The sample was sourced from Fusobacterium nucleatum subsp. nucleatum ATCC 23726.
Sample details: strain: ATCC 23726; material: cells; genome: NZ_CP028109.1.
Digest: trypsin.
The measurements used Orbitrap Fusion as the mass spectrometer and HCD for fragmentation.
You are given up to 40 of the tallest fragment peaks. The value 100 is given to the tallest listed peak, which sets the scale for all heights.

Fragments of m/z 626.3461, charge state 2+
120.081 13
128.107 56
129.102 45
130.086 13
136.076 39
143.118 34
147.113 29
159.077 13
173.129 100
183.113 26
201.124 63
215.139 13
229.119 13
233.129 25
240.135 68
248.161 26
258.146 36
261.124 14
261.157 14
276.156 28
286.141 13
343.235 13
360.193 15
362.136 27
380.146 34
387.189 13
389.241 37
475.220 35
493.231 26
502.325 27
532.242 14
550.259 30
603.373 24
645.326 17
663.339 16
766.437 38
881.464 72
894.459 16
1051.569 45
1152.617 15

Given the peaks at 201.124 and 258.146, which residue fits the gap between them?
The two peaks differ by 57.022; this matches glycine (G), residue mass 57.021.

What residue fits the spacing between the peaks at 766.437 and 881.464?
The peaks are 115.027 apart, matching aspartate (D) with residue mass 115.027.

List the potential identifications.
VTGIDYTLIEK (99%)

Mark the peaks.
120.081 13 ?
128.107 56 ?
129.102 45 y(1)-18
130.086 13 y(1)-17
136.076 39 Imm-Y
143.118 34 ?
147.113 29 y(1)
159.077 13 internal-TG
173.129 100 a(2)
183.113 26 b(2)-18
201.124 63 b(2)
215.139 13 internal-TL
229.119 13 internal-ID
233.129 25 ?
240.135 68 b(3)-18
248.161 26 ?
258.146 36 b(3)
261.124 14 ?
261.157 14 ?
276.156 28 y(2)
286.141 13 internal-GID
343.235 13 ?
360.193 15 ?
362.136 27 internal-DYT-18
380.146 34 internal-DYT
387.189 13 internal-TGID
389.241 37 y(3)
475.220 35 ?
493.231 26 internal-IDYT
502.325 27 y(4)
532.242 14 ?
550.259 30 ?
603.373 24 y(5)
645.326 17 ?
663.339 16 ?
766.437 38 y(6)
881.464 72 y(7)
894.459 16 ?
1051.569 45 y(9)
1152.617 15 y(10)

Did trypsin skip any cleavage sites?
Missed sites: 0.